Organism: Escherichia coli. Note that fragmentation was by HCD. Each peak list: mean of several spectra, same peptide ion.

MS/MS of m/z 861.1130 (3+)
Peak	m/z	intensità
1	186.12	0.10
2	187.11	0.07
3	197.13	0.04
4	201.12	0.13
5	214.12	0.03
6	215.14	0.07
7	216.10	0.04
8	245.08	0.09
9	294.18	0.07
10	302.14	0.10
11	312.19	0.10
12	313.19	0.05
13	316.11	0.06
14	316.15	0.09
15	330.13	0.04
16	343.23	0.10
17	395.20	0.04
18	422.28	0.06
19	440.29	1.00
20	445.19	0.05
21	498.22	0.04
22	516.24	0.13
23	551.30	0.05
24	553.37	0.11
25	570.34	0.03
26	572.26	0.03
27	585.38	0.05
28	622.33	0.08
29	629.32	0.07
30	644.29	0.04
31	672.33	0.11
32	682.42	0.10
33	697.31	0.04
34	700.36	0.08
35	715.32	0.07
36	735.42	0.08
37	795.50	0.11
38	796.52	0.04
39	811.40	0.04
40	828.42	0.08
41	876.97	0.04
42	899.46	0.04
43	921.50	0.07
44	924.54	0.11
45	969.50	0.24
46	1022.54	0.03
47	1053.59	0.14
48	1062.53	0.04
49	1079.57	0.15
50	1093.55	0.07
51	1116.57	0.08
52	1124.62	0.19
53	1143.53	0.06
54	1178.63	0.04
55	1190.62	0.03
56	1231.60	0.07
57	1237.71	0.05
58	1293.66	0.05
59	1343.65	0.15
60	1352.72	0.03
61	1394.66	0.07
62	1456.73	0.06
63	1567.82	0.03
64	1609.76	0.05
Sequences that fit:
* SLDEAQAIK[+58.0055]NTDIAEELELPPVK, 99%
Modified residues: carboxymethylation on K9
Theoretical neutral mass: 2580.3170 Da
Intensity explained: 54%
Source protein: Iron-sulfur cluster assembly scaffold protein IscU (iscU, P0ACD4)
Protein positions: 81-103
Ions assigned: y3 at 343.23; y4 at 440.29; y5 at 553.37; y6 at 682.42; y7 at 795.50; y8 at 924.54; y9 at 1053.59; y10 at 1124.62; y11 at 1237.71; y12 at 1352.72; y14 at 1567.82; b2 at 201.12; b3 at 316.15; b4 at 445.19; b6 at 644.29; b7 at 715.32; b8 at 828.42; y4-18 at 422.28; b5-18 at 498.22; b7-18 at 697.31; b19-18^2 at 1062.53; internal PV at 197.13; internal NT at 216.10; internal DE at 245.08; internal PPV at 294.18; internal QAI at 313.19; internal DEA at 316.11; internal AEE at 330.13; y7 13C at 796.52